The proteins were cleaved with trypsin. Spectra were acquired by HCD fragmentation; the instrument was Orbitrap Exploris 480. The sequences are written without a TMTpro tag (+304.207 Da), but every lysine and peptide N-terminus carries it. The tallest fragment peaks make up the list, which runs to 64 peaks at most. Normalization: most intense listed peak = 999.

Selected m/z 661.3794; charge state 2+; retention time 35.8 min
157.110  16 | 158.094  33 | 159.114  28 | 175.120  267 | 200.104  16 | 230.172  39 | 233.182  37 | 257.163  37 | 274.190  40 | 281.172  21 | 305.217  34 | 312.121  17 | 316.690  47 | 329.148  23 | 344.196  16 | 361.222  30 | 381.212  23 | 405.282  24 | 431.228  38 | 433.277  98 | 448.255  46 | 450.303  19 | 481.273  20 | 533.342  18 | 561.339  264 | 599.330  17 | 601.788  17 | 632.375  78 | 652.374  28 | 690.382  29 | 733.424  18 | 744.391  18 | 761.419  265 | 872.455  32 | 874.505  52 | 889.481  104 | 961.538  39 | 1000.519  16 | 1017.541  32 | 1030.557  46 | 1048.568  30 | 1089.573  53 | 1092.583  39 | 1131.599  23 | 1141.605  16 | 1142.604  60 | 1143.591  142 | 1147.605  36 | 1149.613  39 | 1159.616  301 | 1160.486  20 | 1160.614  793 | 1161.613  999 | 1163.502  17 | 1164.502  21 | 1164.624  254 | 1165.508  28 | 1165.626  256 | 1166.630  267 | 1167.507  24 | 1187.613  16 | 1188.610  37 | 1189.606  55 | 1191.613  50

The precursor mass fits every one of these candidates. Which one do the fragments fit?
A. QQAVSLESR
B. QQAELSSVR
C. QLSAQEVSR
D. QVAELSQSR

Answer: B (QQAELSSVR).

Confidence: high
Identified fragments: y1-H2O 157.110, y1-NH3 158.094, y1 175.120, y2-NH3 257.163, y2 274.190, y5++ 281.172, cleaved tag 305.217, int QAE 329.148, y3-NH3 344.196, y3 361.222, y7++ 381.212, a1 405.282, y4-NH3 431.228, b1 433.277, y4 448.255, a2 533.342, b2 561.339, b3 632.375, precursor-H2O++ 652.374, y6 690.382, a4 733.424, b4-NH3 744.391, b4 761.419, y8-NH3 872.455, b5 874.505, y8 889.481, b6 961.538, b7-H2O 1030.557, b7 1048.568